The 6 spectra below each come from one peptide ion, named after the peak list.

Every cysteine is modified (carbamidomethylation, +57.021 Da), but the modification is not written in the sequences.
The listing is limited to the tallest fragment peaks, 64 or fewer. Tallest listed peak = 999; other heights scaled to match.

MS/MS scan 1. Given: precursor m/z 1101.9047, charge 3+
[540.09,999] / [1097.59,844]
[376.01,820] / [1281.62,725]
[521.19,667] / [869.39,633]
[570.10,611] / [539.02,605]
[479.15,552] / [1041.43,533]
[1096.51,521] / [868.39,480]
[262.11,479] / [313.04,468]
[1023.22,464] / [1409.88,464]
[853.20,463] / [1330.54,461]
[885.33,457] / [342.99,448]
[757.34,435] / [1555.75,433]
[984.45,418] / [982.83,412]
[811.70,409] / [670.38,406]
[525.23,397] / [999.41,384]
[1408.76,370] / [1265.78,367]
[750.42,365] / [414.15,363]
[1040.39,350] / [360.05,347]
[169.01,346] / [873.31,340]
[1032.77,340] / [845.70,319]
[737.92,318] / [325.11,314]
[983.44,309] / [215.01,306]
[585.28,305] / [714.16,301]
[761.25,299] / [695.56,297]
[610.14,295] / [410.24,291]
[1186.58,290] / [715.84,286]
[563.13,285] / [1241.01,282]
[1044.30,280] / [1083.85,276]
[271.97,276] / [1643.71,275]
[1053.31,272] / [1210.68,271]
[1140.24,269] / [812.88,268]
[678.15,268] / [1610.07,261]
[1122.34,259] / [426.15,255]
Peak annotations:
- 570.10: y5
- 868.39: y8 +LGQ
- 983.44: y9 +D
- 1096.51: y10 +L
- 1408.76: y13 +QAL
- 1555.75: y14 +F
- 262.11: b2 +NM[Oxidation]
- 376.01: b3 +N
- 539.02: b4 +Y
- 1040.39: b9
- 1023.22: b9-NH3
- 1122.34: b10-NH3
Hits:
1. NM[Oxidation]NYCQAAAVPVAGLTAFQALLDLGQIRPGK (prob. 0.90)
PTMs: oxidation on M2
Formula: C145H235N41O43S2
Intensity explained: 22%
Bond coverage: 10 of 30
Neutral mass: 3302.692 Da

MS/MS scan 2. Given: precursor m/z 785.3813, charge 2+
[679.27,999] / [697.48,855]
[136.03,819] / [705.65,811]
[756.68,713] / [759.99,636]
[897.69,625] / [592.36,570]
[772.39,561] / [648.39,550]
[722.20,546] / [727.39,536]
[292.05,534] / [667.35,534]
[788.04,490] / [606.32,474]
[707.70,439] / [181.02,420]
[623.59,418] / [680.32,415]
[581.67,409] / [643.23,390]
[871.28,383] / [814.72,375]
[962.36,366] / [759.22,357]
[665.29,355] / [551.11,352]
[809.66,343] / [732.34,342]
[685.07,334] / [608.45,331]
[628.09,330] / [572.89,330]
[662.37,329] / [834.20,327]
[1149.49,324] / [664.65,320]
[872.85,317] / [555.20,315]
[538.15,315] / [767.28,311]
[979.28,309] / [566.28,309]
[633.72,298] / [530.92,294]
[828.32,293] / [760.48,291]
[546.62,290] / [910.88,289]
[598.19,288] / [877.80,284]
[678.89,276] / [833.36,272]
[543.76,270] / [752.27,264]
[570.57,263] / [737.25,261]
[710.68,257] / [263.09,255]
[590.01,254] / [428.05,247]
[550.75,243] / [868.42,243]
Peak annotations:
- 722.20: y6
- 979.28: y8 +QE
- 1149.49: y10 +GI
- 292.05: b2 +YQ
- 833.36: y7-H2O
Hits:
1. YQEGIQEQYGNLK (prob. 0.90)
PTMs: none
Formula: C69H104N18O24
Intensity explained: 8%
Bond coverage: 4 of 12
Neutral mass: 1568.748 Da

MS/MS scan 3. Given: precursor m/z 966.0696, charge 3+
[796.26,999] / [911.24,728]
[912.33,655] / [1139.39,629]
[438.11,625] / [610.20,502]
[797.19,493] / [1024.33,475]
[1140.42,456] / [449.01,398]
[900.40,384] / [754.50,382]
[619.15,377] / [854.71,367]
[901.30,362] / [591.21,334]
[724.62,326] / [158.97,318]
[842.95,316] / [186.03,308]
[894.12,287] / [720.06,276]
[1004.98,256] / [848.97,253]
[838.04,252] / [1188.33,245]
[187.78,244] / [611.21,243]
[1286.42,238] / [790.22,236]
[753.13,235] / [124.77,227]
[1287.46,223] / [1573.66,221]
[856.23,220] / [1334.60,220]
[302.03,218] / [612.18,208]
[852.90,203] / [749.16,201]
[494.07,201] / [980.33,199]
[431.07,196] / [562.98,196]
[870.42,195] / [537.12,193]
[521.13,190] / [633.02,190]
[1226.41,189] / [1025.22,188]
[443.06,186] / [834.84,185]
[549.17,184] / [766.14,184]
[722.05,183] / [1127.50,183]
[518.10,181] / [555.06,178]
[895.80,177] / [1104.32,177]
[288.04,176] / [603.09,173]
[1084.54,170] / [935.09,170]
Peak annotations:
- 438.11: y3 +YQK
- 610.20: y5 +GD
- 796.26: y6 +W
- 911.24: y7 +D
- 1024.33: y8 +I
- 1139.39: y9 +D
- 1286.42: y10 +F
- 449.01: b4
- 619.15: b6 +GI
- 431.07: b4-H2O
- 870.42: b17-H2O(2+)
- 980.33: y17-NH3(2+) or y17-H2O(2+)
- 158.97: imm(W)
- 611.21: y5+i
- 797.19: y6+i
- 1025.22: y8+i
- 1140.42: y9+i
- 1287.46: y10+i
Hits:
1. GM[Oxidation]EDGIDEGM[Oxidation]SAVTGQFDIDWGDYQK (prob. 0.90)
PTMs: oxidation on M2 and oxidation on M10
Formula: C122H178N30O48S2
Intensity explained: 40%
Bond coverage: 9 of 25
Neutral mass: 2895.187 Da

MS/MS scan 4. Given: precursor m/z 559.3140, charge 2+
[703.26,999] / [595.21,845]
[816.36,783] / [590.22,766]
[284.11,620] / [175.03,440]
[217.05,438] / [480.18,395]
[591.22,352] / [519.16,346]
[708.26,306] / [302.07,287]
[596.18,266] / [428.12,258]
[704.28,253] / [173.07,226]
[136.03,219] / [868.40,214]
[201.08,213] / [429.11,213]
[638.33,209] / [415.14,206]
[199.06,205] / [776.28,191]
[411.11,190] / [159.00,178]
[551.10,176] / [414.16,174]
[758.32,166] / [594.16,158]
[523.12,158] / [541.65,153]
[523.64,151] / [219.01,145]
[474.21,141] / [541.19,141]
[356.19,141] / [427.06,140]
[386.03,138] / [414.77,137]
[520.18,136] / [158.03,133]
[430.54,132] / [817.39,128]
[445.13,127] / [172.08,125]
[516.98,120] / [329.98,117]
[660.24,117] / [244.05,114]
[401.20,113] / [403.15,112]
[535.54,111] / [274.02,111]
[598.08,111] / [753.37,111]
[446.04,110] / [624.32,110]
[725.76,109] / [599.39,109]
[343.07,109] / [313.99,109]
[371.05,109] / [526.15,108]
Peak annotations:
- 175.03: y1 +R
- 519.16: y5
- 590.22: y6 +A
- 703.26: y7 +I
- 816.36: y8 +I
- 302.07: b3 +STL
- 415.14: b4 +I
- 599.39: b6 +IA
- 158.03: y1-NH3
- 414.16: y4-H2O
- 284.11: b3-H2O
- 274.02: a3
- 343.07: y3-H2O or y7-H2O(2+)
- 520.18: y5+i
- 591.22: y6+i
- 704.28: y7+i
- 817.39: y8+i
Hits:
1. STLIIASAADR (prob. 0.99)
PTMs: none
Formula: C47H84N14O17
Intensity explained: 41%
Bond coverage: 5 of 10
Neutral mass: 1116.613 Da

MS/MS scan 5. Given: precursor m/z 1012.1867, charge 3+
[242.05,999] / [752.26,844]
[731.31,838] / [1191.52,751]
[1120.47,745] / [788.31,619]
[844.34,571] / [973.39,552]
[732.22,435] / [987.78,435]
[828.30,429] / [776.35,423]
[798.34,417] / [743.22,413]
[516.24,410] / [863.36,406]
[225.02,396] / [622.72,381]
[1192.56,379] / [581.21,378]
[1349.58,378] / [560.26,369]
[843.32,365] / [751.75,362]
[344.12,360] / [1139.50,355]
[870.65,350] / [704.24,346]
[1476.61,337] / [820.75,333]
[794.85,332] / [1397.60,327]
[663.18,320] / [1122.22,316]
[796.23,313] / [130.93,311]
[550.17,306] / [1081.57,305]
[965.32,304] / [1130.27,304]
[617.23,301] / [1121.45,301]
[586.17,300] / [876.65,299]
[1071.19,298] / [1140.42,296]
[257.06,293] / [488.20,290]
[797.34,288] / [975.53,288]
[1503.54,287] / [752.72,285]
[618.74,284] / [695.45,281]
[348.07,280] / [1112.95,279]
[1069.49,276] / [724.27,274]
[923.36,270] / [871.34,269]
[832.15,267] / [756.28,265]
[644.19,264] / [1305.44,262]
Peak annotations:
- 516.24: y4
- 644.19: y5 +Q
- 731.31: y6 +S
- 844.34: y7 +I
- 973.39: y8 +E
- 1120.47: y9 +F
- 1191.52: y10 +A
- 1139.50: y21(2+)
- 1397.60: y26(2+)
- 242.05: b2 +IQ
- 752.26: b14(2+)
- 257.06: y2-H2O
- 225.02: b2-NH3
- 732.22: y6+i
- 1121.45: y9+i
- 1192.56: y10+i
Hits:
1. IQPTGPYFLGGHSFGGQVAFEISQQLQK (prob. 0.90)
PTMs: none
Formula: C140H208N36O40
Intensity explained: 35%
Bond coverage: 10 of 27
Neutral mass: 3033.538 Da

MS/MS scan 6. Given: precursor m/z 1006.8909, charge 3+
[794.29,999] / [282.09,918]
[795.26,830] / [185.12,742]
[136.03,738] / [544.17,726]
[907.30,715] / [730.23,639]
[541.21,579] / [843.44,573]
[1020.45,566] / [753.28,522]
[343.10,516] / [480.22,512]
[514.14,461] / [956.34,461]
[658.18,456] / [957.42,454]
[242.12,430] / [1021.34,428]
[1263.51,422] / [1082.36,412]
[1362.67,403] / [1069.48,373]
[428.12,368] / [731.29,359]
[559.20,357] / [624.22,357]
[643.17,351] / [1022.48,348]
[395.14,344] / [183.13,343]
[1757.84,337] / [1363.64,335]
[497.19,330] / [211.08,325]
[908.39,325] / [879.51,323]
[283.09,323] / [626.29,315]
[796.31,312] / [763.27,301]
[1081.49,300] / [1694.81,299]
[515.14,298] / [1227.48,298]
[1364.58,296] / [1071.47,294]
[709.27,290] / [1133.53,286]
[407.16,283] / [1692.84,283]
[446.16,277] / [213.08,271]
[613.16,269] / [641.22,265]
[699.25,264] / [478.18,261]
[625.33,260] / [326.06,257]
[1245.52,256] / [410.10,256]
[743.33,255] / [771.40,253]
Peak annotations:
- 407.16: y3 +M[Oxidation]IK
- 544.17: y4 +H
- 794.29: y6 +SY
- 907.30: y7 +I
- 1020.45: y8 +L
- 1133.53: y9 +L
- 1362.67: y11 +TQ
- 213.08: b2 +LV
- 658.18: b7
- 771.40: b8 +L
- 1757.84: b17
- 879.51: b17(2+)
- 753.28: b8-H2O
- 1081.49: b11-H2O
- 185.12: a2
- 743.33: a8
- 1071.47: a11
- 242.12: a3 or y2-H2O
- 1245.52: b12-NH3 or y21(2+)
- 136.03: imm(Y)
- 908.39: y7+i
- 1021.34: y8+i
- 1363.64: y11+i
Hits:
1. LVGTTGELLQSYPLALTQLLISYHM[Oxidation]IK (prob. 0.90)
PTMs: oxidation on M25
Formula: C139H228N32O40S
Intensity explained: 39%
Bond coverage: 11 of 26
Neutral mass: 3017.651 Da

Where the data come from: The analysed material came from Trichodesmium erythraeum IMS101. Experimental condition: strain: IMS101. Digestion protease: trypsin. The experiment used Orbitrap Fusion as its mass spectrometer. Expect fragment mass errors of up to 0.5 m/z.